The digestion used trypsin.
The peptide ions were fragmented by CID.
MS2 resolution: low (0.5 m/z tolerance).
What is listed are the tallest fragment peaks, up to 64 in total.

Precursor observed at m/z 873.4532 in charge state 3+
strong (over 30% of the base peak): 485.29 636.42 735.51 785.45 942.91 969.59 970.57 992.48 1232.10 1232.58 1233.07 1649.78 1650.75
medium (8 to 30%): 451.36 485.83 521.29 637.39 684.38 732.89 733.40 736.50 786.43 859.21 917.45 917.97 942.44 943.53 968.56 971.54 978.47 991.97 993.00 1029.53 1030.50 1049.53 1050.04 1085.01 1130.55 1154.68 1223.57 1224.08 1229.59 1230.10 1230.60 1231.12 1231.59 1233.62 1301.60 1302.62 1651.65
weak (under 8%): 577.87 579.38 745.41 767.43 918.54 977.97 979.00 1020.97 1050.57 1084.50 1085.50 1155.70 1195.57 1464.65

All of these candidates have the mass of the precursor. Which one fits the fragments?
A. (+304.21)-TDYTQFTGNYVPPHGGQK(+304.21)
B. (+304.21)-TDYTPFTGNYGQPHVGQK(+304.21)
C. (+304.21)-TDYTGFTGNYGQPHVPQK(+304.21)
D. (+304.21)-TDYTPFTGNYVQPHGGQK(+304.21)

(B)

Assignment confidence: confident
Matched peaks: y1 at 451.36, y2 at 579.38, y3 at 636.42, y4 at 735.51, y6 at 969.59, y6++ at 485.29, y8 at 1154.68, y8++ at 577.87, y14++ at 917.97, y16++ at 1050.04, b2 at 521.29, b3 at 684.38, b4 at 785.45, b6 at 1029.53, b7 at 1130.55, b9 at 1301.60, b10 at 1464.65, b10++ at 732.89, b12 at 1649.78, b14++ at 942.91, b15++ at 992.48, b16++ at 1020.97, b17++ at 1085.01, b4-H2O at 767.43, y3 isotope at 637.39, y4 isotope at 736.50, b4 isotope at 786.43, y6 isotope at 970.57, b6 isotope at 1030.50, y8 isotope at 1155.70, b9 isotope at 1302.62, b12 isotope at 1650.75